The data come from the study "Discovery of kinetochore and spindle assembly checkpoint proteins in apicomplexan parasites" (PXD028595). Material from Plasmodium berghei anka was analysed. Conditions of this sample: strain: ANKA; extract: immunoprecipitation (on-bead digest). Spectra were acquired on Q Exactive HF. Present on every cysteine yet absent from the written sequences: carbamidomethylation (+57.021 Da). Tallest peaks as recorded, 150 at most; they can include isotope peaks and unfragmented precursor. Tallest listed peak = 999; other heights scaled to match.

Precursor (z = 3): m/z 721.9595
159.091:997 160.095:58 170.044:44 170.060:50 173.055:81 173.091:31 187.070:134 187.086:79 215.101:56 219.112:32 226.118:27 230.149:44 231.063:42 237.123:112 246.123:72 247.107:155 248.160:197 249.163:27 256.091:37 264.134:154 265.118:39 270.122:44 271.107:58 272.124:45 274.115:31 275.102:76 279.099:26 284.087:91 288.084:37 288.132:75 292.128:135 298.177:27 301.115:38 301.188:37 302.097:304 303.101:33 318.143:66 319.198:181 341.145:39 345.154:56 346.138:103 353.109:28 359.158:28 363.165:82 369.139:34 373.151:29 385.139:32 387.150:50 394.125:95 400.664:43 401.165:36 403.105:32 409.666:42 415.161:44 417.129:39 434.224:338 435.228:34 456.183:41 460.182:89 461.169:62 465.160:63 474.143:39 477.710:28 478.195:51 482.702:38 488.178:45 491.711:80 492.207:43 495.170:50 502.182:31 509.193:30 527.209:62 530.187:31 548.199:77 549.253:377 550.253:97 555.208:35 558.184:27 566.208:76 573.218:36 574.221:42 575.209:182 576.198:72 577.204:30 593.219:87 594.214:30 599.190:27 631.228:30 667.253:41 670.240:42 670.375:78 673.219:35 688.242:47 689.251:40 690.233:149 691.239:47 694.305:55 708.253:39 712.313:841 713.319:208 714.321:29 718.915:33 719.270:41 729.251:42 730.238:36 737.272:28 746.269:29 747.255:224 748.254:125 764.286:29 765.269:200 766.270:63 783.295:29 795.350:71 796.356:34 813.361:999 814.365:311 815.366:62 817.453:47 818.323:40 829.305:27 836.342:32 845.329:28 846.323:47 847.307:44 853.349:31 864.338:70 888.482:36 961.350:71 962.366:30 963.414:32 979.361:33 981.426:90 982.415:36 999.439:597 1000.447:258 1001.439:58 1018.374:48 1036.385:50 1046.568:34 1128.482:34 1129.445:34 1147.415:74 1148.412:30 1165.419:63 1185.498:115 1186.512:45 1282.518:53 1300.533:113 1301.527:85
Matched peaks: [(248.160, "y2+"), (319.198, "y3+"), (434.224, "y4+"), (549.253, "y5+"), (712.313, "y6+"), (813.361, "y7+"), (999.439, "y8+"), (1128.482, "y9+"), (1185.498, "y10+"), (1300.533, "y11+"), (292.128, "b2+"), (363.165, "b3+"), (478.195, "b4+"), (593.219, "b5+"), (708.253, "b6+"), (765.269, "b7+"), (864.338, "b8+"), (979.361, "b9+"), (1036.385, "b10+"), (1165.419, "b11+"), (230.149, "y2-H2O+"), (301.188, "y3-H2O+"), (694.305, "y6-H2O+"), (795.350, "y7-H2O+"), (981.426, "y8-H2O+"), (982.415, "y8-NH3+"), (491.711, "y8-NH3++"), (1282.518, "y11-H2O+"), (274.115, "b2-H2O+"), (275.102, "b2-NH3+"), (345.154, "b3-H2O+"), (346.138, "b3-NH3+"), (460.182, "b4-H2O+"), (461.169, "b4-NH3+"), (575.209, "b5-H2O+"), (576.198, "b5-NH3+"), (690.233, "b6-H2O+"), (747.255, "b7-H2O+"), (846.323, "b8-H2O+"), (847.307, "b8-NH3+"), (961.350, "b9-H2O+"), (1147.415, "b11-H2O+"), (264.134, "a2+"), (737.272, "a7+"), (836.342, "a8+"), (173.055, "int. N[+0.9840]G"), (173.091, "int. AT"), (187.070, "int. AN[+0.9840]"), (215.101, "int. VD"), (231.063, "int. N[+0.9840]D"), (237.123, "int. TY-CO"), (247.107, "int. TY-H2O"), (265.118, "int. TY"), (270.122, "int. WT-H2O"), (272.124, "int. N[+0.9840]GV"), (279.099, "int. YD"), (288.084, "int. DN[+0.9840]G"), (288.132, "int. WT"), (302.097, "int. AN[+0.9840]D"), (373.151, "int. GEW"), (387.150, "int. DN[+0.9840]GV"), (394.125, "int. YDD"), (401.165, "int. VDGE"), (403.105, "int. N[+0.9840]DN[+0.9840]G"), (417.129, "int. AN[+0.9840]DN[+0.9840]"), (465.160, "int. YAN[+0.9840]D"), (488.178, "int. DGEW"), (495.170, "int. TYDD"), (159.091, "imm W"), (160.095, "imm W isotope"), (249.163, "y2+ isotope"), (303.101, "int. AN[+0.9840]D isotope"), (435.228, "y4+ isotope"), (492.207, "y8-NH3++ isotope"), (550.253, "y5+ isotope"), (577.204, "b5-NH3+ isotope"), (594.214, "b5+ isotope"), (691.239, "b6-H2O+ isotope"), (713.319, "y6+ isotope"), (714.321, "y6+ 2nd isotope"), (748.254, "b7-H2O+ isotope"), (766.270, "b7+ isotope"), (796.356, "y7-H2O+ isotope"), (814.365, "y7+ isotope"), (815.366, "y7+ 2nd isotope"), (962.366, "b9-H2O+ isotope"), (1000.447, "y8+ isotope"), (1001.439, "y8+ 2nd isotope"), (1148.412, "b11-H2O+ isotope"), (1186.512, "y10+ isotope"), (1301.527, "y11+ isotope")]
Rank 1: QYAN[+0.9840]DN[+0.9840]GVDGEWTYDDATK - very strong, 98%
Theoretical neutral mass: 2162.8553 Da; Error: +0.7 ppm; Order not shown by the fragments: Q1-Y2, T18-K19